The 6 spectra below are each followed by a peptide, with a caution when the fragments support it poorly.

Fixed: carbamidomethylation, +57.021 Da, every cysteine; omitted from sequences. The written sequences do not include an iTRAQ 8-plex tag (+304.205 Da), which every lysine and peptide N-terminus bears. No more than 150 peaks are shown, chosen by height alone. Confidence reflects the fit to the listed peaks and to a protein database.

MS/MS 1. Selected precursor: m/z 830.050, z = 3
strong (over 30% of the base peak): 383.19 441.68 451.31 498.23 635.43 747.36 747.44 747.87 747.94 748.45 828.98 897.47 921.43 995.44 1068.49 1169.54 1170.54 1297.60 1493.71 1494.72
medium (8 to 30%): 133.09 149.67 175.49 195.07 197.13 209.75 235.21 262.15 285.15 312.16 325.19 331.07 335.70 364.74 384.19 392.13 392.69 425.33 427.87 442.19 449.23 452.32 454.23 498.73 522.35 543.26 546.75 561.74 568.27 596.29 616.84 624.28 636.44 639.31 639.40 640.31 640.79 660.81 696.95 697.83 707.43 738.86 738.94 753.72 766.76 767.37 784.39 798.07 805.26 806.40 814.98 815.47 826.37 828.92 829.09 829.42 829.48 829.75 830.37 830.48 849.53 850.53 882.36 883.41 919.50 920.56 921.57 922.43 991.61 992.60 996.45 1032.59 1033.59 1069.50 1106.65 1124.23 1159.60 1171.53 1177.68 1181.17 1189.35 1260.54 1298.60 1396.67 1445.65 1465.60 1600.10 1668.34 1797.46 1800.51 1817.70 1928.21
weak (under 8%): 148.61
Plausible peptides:
1. S[+79.9663]SHDALPVQTFDSSEQLSR (tentative)
2. SS[+79.9663]HDALPVQTFDSSEQLSR (tentative)
Too few site-determining ions to place the modification firmly.
Annotation, assuming the first:
995.44,b6
1169.54,y10
498.23,b6^2
441.68,b5^2
1068.49,y9
921.43,y8
1493.71,y13
1297.60,y11
897.47,b6-98
747.36,y13^2
1494.72,y13 13C
747.87,y13^2 13C
1170.54,y10 13C
392.69,b5-98^2
806.40,y7
596.29,b8^2
996.45,b6 13C
546.75,b7^2
449.23,b6-98^2
922.43,y8 13C
325.19,int PVQ
1069.50,y9 13C
1298.60,y11 13C
442.19,b5^2 13C
498.73,b6^2 13C
882.36,b5
1396.67,y12
784.39,b11^2
1171.53,y10 13C2
197.13,int PV
738.86,y13-17^2
640.79,y11-17^2
262.15,y2

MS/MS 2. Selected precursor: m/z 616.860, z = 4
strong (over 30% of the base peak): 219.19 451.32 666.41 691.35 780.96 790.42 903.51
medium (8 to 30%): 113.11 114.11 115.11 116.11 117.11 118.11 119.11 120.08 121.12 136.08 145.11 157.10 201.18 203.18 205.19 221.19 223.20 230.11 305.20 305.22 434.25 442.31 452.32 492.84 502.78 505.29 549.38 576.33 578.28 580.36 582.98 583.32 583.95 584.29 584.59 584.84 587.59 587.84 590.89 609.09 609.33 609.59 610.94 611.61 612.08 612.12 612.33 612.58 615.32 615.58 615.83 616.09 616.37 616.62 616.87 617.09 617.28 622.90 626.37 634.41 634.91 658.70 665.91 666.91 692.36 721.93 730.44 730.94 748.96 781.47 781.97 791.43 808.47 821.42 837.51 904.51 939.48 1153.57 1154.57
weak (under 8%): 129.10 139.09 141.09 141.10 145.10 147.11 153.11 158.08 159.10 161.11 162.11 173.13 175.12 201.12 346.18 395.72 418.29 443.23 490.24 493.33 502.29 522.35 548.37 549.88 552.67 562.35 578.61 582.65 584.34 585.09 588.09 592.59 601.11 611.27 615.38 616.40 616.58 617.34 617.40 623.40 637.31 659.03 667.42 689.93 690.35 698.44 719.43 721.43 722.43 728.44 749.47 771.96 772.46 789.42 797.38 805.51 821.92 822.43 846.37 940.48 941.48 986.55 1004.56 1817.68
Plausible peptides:
1. EAADVLTQSM[+15.9949]LTKK with an M+1 precursor (firm)
Mods: oxidation on M10
Share of listed intensity explained: 52%
Backbone bonds with an ion: 13 of 13
Annotation:
691.35,b4
790.42,b5
451.32,y1
666.41,y6^2
903.51,b6
780.96,y8^2
121.12,tag reporter
492.84,y3^2
116.11,tag reporter
666.91,y6^2 13C
781.47,y8^2 13C
117.11,tag reporter
791.43,b5 13C
114.11,tag reporter
118.11,tag reporter
692.36,b4 13C
115.11,tag reporter
113.11,tag reporter
549.38,y4^2
730.44,y7^2
119.11,tag reporter
634.41,y6-64^2
622.90,y5^2
442.31,y2^2
616.62,precursor^4
721.93,y7-17^2
730.94,y7^2 13C
434.25,b1
781.97,y8^2 13C2
748.96,y8-64^2
505.29,b2
837.51,y9^2
904.51,b6 13C
616.87,precursor^4 13C
634.91,y6-64^2 13C
452.32,y1 13C
305.22,whole tag
590.89,y5-64^2
576.33,b3
230.11,int TQ
722.43,y7-17^2 13C
986.55,b7-18
667.42,y6^2 13C2
1004.56,b7
771.96,y8-18^2
749.47,y8-64^2 13C
698.44,y7-64^2
549.88,y4^2 13C
623.40,y5^2 13C
772.46,y8-18^2 13C
493.33,y3^2 13C
805.51,y9-64^2
721.43,y7-18^2

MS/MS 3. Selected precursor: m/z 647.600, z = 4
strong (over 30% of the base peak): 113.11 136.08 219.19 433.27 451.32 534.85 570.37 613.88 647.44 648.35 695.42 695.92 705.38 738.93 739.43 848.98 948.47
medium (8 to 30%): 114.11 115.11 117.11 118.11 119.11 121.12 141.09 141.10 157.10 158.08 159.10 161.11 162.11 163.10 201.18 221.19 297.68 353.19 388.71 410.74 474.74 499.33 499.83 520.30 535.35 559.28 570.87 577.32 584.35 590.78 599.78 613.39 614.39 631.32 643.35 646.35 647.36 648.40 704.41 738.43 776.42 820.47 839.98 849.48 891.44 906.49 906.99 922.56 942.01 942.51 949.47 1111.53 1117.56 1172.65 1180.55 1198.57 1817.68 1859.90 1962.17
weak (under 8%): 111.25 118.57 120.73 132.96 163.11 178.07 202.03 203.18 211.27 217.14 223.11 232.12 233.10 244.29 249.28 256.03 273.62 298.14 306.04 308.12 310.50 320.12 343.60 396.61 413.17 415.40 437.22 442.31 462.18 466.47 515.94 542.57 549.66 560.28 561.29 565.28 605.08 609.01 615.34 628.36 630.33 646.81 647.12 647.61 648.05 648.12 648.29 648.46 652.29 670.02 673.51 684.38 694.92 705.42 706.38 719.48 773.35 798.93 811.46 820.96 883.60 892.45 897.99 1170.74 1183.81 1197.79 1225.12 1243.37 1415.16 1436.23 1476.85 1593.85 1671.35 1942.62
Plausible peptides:
1. QSGQADGYSYSAANKK (firm)
Mods: only the fixed ones
Share of listed intensity explained: 58%
Backbone bonds with an ion: 15 of 15
Annotation:
738.93,y8^2
613.88,y6^2
136.08,imm. Y
695.42,y7^2
739.43,y8^2 13C
948.47,b7
534.85,y4^2
433.27,b1
570.37,y5^2
113.11,tag reporter
705.38,b4
695.92,y7^2 13C
848.98,y10^2
451.32,y1
820.47,y9^2
118.11,tag reporter
906.49,y11^2
849.48,y10^2 13C
891.44,b6
1111.53,b8
949.47,b7 13C
614.39,y6^2 13C
577.32,b3
1180.55,b9-18
119.11,tag reporter
535.35,y4^2 13C
499.33,y3^2
114.11,tag reporter
776.42,b5
942.01,y12^2
117.11,tag reporter
499.83,y3^2 13C
643.35,precursor-17^4
942.51,y12^2 13C
115.11,tag reporter
121.12,tag reporter
906.99,y11^2 13C
1198.57,b9
839.98,y10-18^2
520.30,b2
570.87,y5^2 13C
892.45,b6 13C
1476.85,y8
706.38,b4 13C
820.96,y9^2 13C
308.12,int GYS
811.46,y9-18^2
442.31,y2^2

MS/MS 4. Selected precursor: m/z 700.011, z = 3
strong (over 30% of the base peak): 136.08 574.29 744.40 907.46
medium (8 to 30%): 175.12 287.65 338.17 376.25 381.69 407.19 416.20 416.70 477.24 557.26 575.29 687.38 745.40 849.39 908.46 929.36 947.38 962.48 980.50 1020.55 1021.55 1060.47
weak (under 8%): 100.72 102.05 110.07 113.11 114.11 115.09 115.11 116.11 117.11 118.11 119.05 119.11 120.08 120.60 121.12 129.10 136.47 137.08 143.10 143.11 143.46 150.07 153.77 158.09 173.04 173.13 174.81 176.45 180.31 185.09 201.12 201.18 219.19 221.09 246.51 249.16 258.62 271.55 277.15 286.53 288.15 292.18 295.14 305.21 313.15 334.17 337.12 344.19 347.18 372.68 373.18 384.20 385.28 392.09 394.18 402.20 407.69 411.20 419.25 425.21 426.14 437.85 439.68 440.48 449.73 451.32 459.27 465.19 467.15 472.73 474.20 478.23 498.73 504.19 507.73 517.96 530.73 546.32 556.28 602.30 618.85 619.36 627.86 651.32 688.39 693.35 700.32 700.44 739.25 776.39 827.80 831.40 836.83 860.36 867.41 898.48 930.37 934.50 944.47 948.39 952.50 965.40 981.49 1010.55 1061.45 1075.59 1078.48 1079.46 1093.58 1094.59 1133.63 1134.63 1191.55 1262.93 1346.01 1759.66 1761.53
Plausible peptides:
1. ATS[+79.9663]M[+15.9949]SSLLYGLPSQSR (fair)
2. AT[+79.9663]SM[+15.9949]SSLLYGLPSQSR (speculative)
Too few site-determining ions to place the modification firmly.
Annotation, assuming the first:
574.29,y5
744.40,y7
907.46,y8
136.08,imm. Y
908.46,y8 13C
575.29,y5 13C
376.25,b1
947.38,b6-18
745.40,y7 13C
1060.47,b7-18
1020.55,y9
557.26,y5-17
980.50,b7-98
287.65,y5^2
1021.55,y9 13C
687.38,y6
477.24,y4
175.12,y1
1093.58,b8-98
334.17,int LYG
1191.55,b8
115.11,tag reporter
1061.45,b7-18 13C
249.16,int LY-28
1078.48,b7
114.11,tag reporter
221.09,int YG
173.13,int SL-28
693.35,b4-98
119.11,tag reporter
116.11,tag reporter
121.12,tag reporter
965.40,b6
1133.63,y10
546.32,b3-98
867.41,b6-98
948.39,b6-18 13C
113.11,tag reporter
1134.63,y10 13C
556.28,y5-18
118.11,tag reporter
295.14,int PSQ-18
1094.59,b8-98 13C
313.15,int PSQ
305.21,whole tag
288.15,int SSL
117.11,tag reporter
201.12,int SL
277.15,int LY
981.49,b7-98 13C
860.36,b5-18
185.09,int PS
688.39,y6 13C
137.08,imm. Y 13C
158.09,y1-17
344.19,y6^2

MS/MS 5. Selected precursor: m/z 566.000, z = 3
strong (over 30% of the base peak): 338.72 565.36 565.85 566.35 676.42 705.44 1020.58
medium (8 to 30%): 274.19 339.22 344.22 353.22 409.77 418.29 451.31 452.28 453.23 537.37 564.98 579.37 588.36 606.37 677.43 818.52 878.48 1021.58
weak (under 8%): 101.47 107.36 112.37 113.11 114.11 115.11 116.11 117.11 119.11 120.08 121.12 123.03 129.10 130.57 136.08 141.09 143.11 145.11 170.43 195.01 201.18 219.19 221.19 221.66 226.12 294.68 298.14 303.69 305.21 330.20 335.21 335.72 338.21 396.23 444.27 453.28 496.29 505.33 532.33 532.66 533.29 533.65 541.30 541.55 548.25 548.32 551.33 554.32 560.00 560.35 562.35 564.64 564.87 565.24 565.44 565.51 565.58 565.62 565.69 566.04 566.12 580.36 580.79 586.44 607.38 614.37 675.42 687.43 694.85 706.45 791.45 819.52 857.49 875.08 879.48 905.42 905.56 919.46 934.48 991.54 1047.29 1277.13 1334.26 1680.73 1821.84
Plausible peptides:
1. SLTVLSDPQK (good)
Mods: only the fixed ones
Share of listed intensity explained: 46%
Backbone bonds with an ion: 8 of 9
Annotation:
338.72,y3^2
676.42,y3
705.44,b4
1020.58,b7
451.31,y1
878.48,y5
606.37,b3
339.22,y3^2 13C
588.36,b3-18
1021.58,b7 13C
818.52,b5
677.43,y3 13C
579.37,y2
791.45,y4
396.23,y4^2
305.21,whole tag
505.33,b2
706.45,b4 13C
226.12,int PQ
117.11,tag reporter
687.43,b4-18
115.11,tag reporter
560.00,precursor-18^3
121.12,tag reporter
562.35,y2-17
330.20,y3-17^2
113.11,tag reporter
879.48,y5 13C
114.11,tag reporter
496.29,y6^2
905.56,b6
116.11,tag reporter
819.52,b5 13C
607.38,b3 13C
119.11,tag reporter
580.36,y2 13C

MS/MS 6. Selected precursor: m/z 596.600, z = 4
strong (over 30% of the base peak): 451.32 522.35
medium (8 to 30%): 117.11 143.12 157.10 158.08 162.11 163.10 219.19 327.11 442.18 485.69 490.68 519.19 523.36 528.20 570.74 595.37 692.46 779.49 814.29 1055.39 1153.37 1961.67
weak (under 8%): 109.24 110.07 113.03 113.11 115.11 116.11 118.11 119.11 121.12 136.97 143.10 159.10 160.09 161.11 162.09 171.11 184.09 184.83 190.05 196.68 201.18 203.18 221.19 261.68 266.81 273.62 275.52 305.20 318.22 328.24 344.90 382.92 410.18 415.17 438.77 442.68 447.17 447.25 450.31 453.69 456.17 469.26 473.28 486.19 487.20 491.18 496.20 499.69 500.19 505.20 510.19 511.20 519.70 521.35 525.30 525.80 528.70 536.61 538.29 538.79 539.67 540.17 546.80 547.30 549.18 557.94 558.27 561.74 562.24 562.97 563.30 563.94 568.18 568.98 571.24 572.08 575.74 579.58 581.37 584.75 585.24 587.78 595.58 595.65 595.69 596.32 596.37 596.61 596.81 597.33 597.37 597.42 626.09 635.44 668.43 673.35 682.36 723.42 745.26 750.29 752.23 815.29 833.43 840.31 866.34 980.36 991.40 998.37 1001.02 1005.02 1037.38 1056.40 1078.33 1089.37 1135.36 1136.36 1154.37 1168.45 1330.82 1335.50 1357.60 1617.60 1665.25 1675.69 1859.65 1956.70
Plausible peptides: no peptide assigned

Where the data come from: organism=Phaeodactylum tricornutum. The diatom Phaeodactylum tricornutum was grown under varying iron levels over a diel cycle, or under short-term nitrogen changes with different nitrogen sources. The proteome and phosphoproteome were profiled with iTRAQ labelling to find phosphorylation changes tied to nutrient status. Which instrument? LTQ Orbitrap Velos.